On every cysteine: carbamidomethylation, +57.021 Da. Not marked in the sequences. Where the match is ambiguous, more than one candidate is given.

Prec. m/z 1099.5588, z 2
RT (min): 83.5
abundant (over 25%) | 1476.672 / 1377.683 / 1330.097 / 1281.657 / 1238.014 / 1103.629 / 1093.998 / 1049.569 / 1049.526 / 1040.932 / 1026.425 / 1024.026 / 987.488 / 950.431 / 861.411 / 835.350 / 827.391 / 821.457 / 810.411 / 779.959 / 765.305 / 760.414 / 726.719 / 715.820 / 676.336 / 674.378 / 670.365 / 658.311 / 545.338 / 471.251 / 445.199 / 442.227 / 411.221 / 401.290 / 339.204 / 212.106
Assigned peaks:
y7: 821.457
b7: 676.336
y11: 1281.657
y9: 1049.569
b13: 1377.683
y3: 401.290
Top hit: GASFAEIIQMTDIFEGSIIR
Est. probability: 0.90
Theoretical neutral mass: 2197.1089 Da; Precursor mass error: -2.7 ppm; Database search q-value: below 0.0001; Precursor neutral mass: 2197.103 Da; Order not shown by the fragments: G1-I7, I8-Q9, M10-T11, D12-I13, F14-S17, I18-R20

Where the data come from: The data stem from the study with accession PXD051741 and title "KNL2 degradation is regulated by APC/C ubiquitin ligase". This sample is of Arabidopsis thaliana origin. Conditions of this sample: extract: IgG bead affinity purification, in-gel tryptic digest. Cleavage enzyme: trypsin. What were the spectra measured on? maXis.